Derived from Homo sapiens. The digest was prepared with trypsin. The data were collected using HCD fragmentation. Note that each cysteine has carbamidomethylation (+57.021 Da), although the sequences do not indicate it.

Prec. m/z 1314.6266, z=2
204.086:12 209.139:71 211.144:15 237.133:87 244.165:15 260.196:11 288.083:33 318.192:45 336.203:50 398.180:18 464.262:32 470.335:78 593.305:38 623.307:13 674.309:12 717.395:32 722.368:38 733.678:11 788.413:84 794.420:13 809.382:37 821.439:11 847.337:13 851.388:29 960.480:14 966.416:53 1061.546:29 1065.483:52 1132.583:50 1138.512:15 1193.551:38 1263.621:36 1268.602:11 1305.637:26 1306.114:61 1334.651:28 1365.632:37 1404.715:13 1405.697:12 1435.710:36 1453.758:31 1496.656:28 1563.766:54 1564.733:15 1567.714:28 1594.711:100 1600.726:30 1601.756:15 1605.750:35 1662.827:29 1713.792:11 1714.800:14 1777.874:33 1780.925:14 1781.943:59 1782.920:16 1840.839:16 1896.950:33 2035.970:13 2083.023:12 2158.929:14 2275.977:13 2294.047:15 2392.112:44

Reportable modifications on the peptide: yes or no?
No, nothing to report.

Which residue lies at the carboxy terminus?
The residue is lysine (K).

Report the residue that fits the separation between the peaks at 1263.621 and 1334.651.
The gap amounts to 71.030; the matching residue is alanine (A) at residue mass 71.037.

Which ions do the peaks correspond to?
* 260.196 = y2 +LK
* 470.335 = y4 +PL
* 717.395 = y6 +SC
* 1061.546 = y9 +CLA
* 1132.583 = y10 +A
* 1263.621 = y11 +M
* 1334.651 = y12 +A
* 1435.710 = y13 +T
* 1563.766 = y14 +Q
* 1662.827 = y15 +V
* 1777.874 = y16 +D
* 2035.970 = y18 +EE
* 2392.112 = y21 +VQE
* 237.133 = b2 +HV
* 336.203 = b3 +V
* 464.262 = b4 +Q
* 593.305 = b5 +E
* 851.388 = b7 +EE
* 966.416 = b8 +D
* 1065.483 = b9 +V
* 1193.551 = b10 +Q
* 1365.632 = b12 +TA
* 1496.656 = b13 +M
* 1567.714 = b14 +A
* 1840.839 = b16 +CL
* 2158.929 = b19 +ASC
* 623.307 = y11-H2O++
* 1138.512 = y20-NH3++
* 318.192 = b3-H2O
* 674.309 = b12-H2O++
* 209.139 = a2
* 1305.637 = precursor-H2O++
* 1306.114 = precursor-NH3++
* 211.144 = internal PL

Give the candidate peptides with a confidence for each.
HVVQEEEDVQTAMACLASCPLLK, 99%

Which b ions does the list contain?
b2, b3, b4, b5, b7, b8, b9, b10, b12, b13, b14, b16 and b19.